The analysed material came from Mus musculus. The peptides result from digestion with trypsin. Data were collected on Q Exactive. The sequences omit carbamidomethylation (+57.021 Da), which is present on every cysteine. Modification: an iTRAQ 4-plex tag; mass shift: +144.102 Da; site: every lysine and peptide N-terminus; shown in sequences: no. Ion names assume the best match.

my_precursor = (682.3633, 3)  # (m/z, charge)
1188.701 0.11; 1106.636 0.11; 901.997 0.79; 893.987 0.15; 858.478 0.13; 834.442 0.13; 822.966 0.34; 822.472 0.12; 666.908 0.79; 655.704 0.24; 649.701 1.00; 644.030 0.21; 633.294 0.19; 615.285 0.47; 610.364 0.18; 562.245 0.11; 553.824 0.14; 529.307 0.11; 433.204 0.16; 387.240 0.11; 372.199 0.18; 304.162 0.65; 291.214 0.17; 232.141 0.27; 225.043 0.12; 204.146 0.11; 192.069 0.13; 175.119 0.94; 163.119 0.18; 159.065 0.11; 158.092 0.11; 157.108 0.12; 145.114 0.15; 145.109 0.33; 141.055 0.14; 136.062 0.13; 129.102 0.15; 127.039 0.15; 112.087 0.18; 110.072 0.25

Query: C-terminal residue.
R = arginine.

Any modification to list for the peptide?
Yep: phosphorylation on S3.

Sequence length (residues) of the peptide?
Residues: 13.

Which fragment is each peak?
y1 at 175.119, y2 at 304.162, y3 at 433.204, y4 at 562.245, y5 at 834.442, y6 at 1106.636, y6^2 at 553.824, y7^2 at 610.364, y8^2 at 666.908, b1 at 232.141, y1-H2O at 157.108, y1-NH3 at 158.092, y11-H3PO4^2 at 822.966, y12-H3PO4^2 at 858.478, b3-H3PO4 at 372.199, b5-H3PO4 at 615.285, b11-H3PO4^2 at 822.472, a1 at 204.146, p-H3PO4^3 at 649.701, Imm-R-NH3 at 112.087, cleaved tag at 145.109

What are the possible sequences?
SAS[+79.9663]QDLIKKEEER
Confidence: very high